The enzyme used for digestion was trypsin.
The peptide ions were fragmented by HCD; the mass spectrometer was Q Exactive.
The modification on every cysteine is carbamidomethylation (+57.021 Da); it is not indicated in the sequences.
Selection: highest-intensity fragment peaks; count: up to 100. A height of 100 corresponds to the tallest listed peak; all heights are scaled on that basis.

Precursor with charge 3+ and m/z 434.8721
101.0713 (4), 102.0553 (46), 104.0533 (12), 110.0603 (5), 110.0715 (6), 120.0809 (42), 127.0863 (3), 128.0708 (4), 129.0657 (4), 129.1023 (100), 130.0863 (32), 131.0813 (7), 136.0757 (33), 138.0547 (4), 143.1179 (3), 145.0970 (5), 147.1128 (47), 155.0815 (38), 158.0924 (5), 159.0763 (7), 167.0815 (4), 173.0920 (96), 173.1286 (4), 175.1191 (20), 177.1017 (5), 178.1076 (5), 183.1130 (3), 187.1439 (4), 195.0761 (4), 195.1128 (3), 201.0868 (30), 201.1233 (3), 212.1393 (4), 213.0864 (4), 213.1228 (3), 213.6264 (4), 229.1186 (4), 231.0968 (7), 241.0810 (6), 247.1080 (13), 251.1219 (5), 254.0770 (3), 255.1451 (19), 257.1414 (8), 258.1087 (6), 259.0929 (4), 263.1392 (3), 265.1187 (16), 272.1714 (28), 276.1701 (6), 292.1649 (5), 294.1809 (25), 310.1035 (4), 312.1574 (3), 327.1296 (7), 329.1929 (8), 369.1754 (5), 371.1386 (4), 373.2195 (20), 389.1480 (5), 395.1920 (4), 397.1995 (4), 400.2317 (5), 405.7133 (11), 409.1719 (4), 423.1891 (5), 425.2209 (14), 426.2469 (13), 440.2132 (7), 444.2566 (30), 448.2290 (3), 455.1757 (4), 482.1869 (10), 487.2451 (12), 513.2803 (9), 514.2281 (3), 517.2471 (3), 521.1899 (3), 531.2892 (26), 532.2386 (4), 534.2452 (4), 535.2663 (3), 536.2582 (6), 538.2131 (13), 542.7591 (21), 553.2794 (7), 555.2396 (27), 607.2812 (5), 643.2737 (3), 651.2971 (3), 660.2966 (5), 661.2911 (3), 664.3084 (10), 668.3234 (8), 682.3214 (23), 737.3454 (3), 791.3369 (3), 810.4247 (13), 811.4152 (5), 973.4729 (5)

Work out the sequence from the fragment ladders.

For precursor m/z 434.8721 and charge 3+: neutral mass 1301.594 Da.

In the y series, reading runs from the C-terminus and begins at water plus a proton (19.018):
y1 147.1128: +128.0950 = K
y2 294.1809: +147.0681 = F
y3 425.2209: +131.0400 = M
y4 553.2794: +128.0585 = Q
y5 682.3214: +129.0420 = E
y6 810.4247: +128.1033 = K
y7 973.4729: +163.0482 = Y
Last y ion to MH+: 329.13 = a gap of unknown composition

Partial sequence: [329.13 Da]YKEQMFK.

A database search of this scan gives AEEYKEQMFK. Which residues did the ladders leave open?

329.13 Da is AEE, whose residues add up to 329.122.
The peptide's calculated mass is 1301.596 Da.

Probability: 99%
Peak annotations:
129.10 → y1-H2O
173.09 → a2
147.11 → y1
102.06 → Imm-E
120.08 → Imm-F
136.08 → Imm-Y
130.09 → y1-NH3
201.09 → b2
294.18 → y2
682.32 → y5
542.76 → y8-H2O++
425.22 → y3
810.42 → y6
104.05 → Imm-M
487.25 → y7++
405.71 → y6++
664.31 → y5-H2O
553.28 → y4
536.26 → y4-NH3
276.17 → y2-H2O
389.15 → int. EQM
607.28 → y9-H2O++
973.47 → y7
371.14 → int. EQM-H2O
101.07 → Imm-Q
397.20 → y6-NH3++
517.25 → int. KEQM
535.27 → y4-H2O